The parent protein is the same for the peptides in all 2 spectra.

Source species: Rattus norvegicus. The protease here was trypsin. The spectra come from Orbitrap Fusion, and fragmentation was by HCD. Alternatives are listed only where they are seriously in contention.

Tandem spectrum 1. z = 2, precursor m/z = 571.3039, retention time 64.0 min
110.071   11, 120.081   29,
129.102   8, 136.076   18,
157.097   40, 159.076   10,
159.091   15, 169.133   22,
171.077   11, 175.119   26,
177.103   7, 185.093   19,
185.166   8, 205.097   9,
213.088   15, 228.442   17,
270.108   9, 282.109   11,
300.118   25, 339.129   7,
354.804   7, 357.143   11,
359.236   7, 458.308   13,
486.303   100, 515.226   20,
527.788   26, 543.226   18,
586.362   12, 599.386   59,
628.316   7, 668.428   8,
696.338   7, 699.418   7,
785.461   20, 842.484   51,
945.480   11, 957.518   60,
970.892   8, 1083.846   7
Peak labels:
| m/z | ion |
|---|---|
| 175.119 | y1 +R |
| 486.303 | y4 +PLT |
| 599.386 | y5 +L |
| 785.461 | y6 +W |
| 842.484 | y7 +G |
| 957.518 | y8 +D |
| 527.788 | y9++ +P |
| 185.093 | b2 +SP |
| 300.118 | b3 +D |
| 357.143 | b4 +G |
| 543.226 | b5 +W |
| 282.109 | b3-H2O |
| 339.129 | b4-H2O |
| 157.097 | a2 |
| 515.226 | a5 |
| 213.088 | internal PD |
| 270.108 | internal PDG |
| 159.091 | immonium W |
Proposed sequence: SPDGWLPLTR
Conf.: near certain

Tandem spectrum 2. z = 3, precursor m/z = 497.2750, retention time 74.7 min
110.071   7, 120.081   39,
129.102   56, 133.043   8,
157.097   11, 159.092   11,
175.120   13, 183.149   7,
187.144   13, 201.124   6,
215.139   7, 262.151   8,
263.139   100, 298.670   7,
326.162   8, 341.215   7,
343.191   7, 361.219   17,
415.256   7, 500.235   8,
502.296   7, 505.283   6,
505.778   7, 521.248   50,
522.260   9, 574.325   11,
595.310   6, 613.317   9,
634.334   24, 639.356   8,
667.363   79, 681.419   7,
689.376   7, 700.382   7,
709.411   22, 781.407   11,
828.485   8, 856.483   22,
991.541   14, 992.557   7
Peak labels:
| m/z | ion |
|---|---|
| 175.120 | y1 +R |
| 262.151 | y2 +S |
| 361.219 | y3 +V |
| 521.248 | y4 +C(+57.02) |
| 634.334 | y5 +L |
| 781.407 | y6 +F |
| 991.541 | y8 +PI |
| 574.325 | y9++ +R |
| 667.363 | y10++ +W |
| 157.097 | b2 +GV |
| 298.670 | b5++ +WRP |
| 709.411 | b6 +I |
| 856.483 | b7 +F |
| 129.102 | a2 |
| 681.419 | a6 |
| 828.485 | a7 |
| 343.191 | internal WR |
| 120.081 | immonium F |
| 133.043 | immonium C(cam) |
| 159.092 | immonium W |
Proposed sequence: GVWRPIFLC(+57.02)VSR
Conf.: near certain

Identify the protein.
ADAMTS-like protein 4 (Adamtsl4, Q4FZU4).

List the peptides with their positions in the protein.
SPDGWLPLTR (298-307), GVWRPIFLCVSR (641-652).

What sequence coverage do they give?
The covered part amounts to 22 of 1030 residues (2%).